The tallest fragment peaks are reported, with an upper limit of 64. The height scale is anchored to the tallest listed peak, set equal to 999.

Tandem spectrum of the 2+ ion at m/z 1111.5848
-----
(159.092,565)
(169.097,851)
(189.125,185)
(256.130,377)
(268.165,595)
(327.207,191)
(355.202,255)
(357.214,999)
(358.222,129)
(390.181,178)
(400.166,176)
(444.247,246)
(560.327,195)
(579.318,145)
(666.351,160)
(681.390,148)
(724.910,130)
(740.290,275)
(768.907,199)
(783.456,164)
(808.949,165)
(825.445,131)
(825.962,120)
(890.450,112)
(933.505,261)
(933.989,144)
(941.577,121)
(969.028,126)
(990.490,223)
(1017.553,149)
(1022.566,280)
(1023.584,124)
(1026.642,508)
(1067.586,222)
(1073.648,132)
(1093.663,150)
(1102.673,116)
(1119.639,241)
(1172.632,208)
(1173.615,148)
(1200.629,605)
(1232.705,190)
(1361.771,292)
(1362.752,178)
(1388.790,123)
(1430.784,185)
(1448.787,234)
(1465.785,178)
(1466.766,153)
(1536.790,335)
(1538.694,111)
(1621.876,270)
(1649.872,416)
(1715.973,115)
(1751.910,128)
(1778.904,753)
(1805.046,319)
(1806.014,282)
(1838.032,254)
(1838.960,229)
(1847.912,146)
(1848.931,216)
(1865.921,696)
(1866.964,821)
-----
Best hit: GSSWPGYVRPLPPAAIESPAVA
Certainty: fairly confident
Not ruled out: none in contention
Modifications: none; Molecular formula: C103H156N26O29; Calculated monoisotopic mass: 2221.1532 Da; Matched intensity: 47%; Source protein: Heat shock protein beta-1 (HSPB1, P04792); Residues: 48-69; Neutral mass: 2221.155 Da; Order taken from the database: G1-G6, Y7-V8, P10-L11, P12-A14, P19-A20, V21-A22
Assignments:
| m/z | ion |
|---|---|
| 189.125 | y2 |
| 357.214 | y4 |
| 444.247 | y5 |
| 1022.566 | y11 |
| 1232.705 | y13 |
| 1388.790 | y14 |
| 825.962 | y16²⁺ |
| 990.490 | b9 |
| 1200.629 | b11 |
| 1465.785 | b14 |
| 1536.790 | b15 |
| 768.907 | b15²⁺ |
| 1649.872 | b16 |
| 825.445 | b16²⁺ |
| 1778.904 | b17 |
| 1865.921 | b18 |
| 400.166 | b4-H2O |
| 1847.912 | b18-H2O |
| 1848.931 | b18-NH3 |
| 1172.632 | a11 |
| 256.130 | int. SPA |
| 268.165 | int. PAV |
| 579.318 | int. PPAAIE |
| 159.092 | immonium W |

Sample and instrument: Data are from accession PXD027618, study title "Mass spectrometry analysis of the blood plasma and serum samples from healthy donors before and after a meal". Sample origin: Homo sapiens. Sample details: material: blood serum; clinical group: healthy; extract: endogenous peptides (below 10 kDa ultrafiltrate, C18 desalted). Digestion: none; peptides measured without protease treatment. Acquired on Q Exactive HF.